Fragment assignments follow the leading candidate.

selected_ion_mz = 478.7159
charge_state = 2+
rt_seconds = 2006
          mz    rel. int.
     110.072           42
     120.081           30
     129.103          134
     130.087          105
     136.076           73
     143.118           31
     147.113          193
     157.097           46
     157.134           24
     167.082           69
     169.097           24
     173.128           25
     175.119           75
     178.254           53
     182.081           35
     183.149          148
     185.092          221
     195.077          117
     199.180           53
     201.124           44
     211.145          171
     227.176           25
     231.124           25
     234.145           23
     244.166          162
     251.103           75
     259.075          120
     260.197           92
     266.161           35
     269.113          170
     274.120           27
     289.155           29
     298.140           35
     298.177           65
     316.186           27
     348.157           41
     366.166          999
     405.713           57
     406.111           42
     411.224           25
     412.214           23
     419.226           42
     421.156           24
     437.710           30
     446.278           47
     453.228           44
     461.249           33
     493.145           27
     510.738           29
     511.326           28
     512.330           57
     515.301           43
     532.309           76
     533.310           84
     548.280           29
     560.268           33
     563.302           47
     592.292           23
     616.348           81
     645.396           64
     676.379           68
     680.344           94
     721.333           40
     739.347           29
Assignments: [(129.10, "y1-H2O"), (130.09, "y1-NH3"), (147.11, "y1"), (259.08, "b2-H2O"), (260.20, "y2"), (406.11, "b3-H2O"), (446.28, "y3"), (493.15, "b4-H2O"), (515.30, "y4-H2O"), (533.31, "y4"), (616.35, "y5-CH4SO"), (680.34, "y5")]
Possible sequences:
- EM(ox)M(ox)SWLK (99%)
Mass error: +3.1 ppm
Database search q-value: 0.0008
Neutral mass: 955.417 Da
Likely co-fragmented peptide: KHPAEILLINASK, charge 3, m/z 478.62; its peaks: y2 234.15, b2 266.16, y4 419.23, y5 532.31, y6 645.40, b6 676.38

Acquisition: The sample was obtained from Moorella thermoacetica ATCC 39073. Conditions of this sample: strain: ATCC 39073. The peptides result from digestion with trypsin. Run on Orbitrap Fusion Lumos, fragmented with HCD.